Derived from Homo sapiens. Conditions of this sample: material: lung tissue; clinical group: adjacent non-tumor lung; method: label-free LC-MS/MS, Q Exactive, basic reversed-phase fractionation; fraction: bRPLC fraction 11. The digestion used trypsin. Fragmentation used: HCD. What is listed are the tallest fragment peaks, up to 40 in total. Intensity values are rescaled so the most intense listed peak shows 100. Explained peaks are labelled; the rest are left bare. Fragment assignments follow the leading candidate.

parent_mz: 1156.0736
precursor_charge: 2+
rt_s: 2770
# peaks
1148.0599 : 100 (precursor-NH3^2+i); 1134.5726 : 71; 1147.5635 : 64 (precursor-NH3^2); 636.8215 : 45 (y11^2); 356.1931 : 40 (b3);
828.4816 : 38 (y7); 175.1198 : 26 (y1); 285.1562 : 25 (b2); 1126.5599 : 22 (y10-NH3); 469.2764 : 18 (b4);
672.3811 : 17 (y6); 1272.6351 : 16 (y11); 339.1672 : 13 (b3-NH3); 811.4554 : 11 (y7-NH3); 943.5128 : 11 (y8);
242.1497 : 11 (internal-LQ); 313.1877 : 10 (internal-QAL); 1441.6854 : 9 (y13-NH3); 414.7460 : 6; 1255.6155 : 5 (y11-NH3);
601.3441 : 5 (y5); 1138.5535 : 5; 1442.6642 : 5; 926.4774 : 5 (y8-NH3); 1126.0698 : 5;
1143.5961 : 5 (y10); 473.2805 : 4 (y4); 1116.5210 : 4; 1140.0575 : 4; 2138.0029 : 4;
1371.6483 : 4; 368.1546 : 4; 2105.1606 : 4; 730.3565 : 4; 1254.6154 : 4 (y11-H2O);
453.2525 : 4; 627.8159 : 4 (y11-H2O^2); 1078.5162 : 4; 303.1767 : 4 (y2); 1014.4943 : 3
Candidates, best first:
1. (+43.01)-IQALQQQADEAEDRAQGLQR	confident, 99%
PTMs: carbamylation on the N-terminus | Molecular formula: C93H155N33O36 | Calculated monoisotopic mass: 2310.1312 Da | Explained intensity: 80% | Source protein: Tropomyosin alpha-4 chain (TPM4, P67936) | Location: 14-33 | Order not shown by the fragments: I1-Q2, Q5-D9, A11-E12, G17-L18